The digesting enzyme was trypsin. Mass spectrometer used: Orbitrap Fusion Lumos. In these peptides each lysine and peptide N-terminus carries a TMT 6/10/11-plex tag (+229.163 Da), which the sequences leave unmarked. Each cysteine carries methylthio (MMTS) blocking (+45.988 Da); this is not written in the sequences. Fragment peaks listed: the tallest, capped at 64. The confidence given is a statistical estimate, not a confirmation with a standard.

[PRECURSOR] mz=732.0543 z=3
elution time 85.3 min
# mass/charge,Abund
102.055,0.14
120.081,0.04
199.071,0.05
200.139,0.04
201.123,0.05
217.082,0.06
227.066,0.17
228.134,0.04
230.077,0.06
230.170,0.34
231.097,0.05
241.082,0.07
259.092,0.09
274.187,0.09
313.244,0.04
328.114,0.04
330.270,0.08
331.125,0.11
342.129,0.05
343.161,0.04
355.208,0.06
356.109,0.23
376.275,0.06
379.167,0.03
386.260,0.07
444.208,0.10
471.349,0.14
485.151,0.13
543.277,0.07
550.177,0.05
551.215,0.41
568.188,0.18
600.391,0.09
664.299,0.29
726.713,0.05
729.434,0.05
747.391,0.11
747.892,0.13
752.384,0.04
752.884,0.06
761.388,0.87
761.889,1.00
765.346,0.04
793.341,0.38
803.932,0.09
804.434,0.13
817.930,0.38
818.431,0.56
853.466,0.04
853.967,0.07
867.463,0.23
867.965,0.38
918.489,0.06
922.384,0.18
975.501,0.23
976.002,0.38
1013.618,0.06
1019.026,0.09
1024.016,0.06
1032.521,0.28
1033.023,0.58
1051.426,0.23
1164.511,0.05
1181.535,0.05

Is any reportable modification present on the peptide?
No, none to report.

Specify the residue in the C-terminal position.
Leucine or isoleucine, symbol L/I.

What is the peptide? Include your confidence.
CGDLEEELKIVTNNL [near certain, 99%]

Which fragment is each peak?
102.055  Imm-E
228.134  y2-H2O+
230.170  tag ion
343.161  y3-NH3+
379.167  b1+
444.208  y4-NH3+
543.277  y5-NH3+
551.215  b3+
600.391  ELK internal
664.299  b4+
729.434  EELK internal
752.384  b9-H2O++
752.884  b9-H2O++ M+1
761.388  b9++
761.889  b9++ M+1
765.346  a5+
793.341  b5+
817.930  b10++
818.431  b10++ M+1
867.463  b11++
867.965  b11++ M+1
922.384  b6+
1013.618  y7-NH3+
1051.426  b7+
1164.511  b8+

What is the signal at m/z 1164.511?
The m/z 1164.511 peak is b8+, meaning the first 8 residues (CGDLEEEL), charge 1+.

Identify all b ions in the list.
b1, b3, b4, b5, b6, b7, b8, b9, b10 and b11.

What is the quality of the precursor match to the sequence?
The theoretical m/z is 732.0548, which gives an error of -0.7 ppm.